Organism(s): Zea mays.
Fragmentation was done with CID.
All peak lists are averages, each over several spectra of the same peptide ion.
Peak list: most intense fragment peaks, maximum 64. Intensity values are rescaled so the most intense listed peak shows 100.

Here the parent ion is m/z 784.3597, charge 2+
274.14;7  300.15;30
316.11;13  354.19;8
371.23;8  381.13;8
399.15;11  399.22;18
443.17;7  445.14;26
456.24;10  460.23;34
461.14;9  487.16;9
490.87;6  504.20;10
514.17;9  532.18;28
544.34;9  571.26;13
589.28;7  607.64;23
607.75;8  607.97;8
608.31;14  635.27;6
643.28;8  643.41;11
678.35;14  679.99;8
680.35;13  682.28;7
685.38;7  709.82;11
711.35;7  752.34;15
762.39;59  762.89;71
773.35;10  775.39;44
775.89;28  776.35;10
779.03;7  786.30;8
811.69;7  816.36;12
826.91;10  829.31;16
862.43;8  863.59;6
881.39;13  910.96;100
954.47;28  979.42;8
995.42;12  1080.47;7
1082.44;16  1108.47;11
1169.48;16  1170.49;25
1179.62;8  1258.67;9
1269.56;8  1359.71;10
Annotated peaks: 460.23 y4, 589.28 y5 +E, 752.34 y6 +Y, 881.39 y7 +E, 995.42 y8 +N, 1082.44 y9 +S, 1169.48 y10 +S, 300.15 b3 +AVE, 399.22 b4 +V, 816.36 b8, 979.42 b9 +Y, 1108.47 b10 +E, 571.26 y5-H2O, 371.23 a4, 1080.47 a10, 274.14 internal VSS, 443.17 internal EPSE
Putative peptide: AVEVSSNEYEPSEK [firm]
Modifications: none
Bond coverage: 8 of 13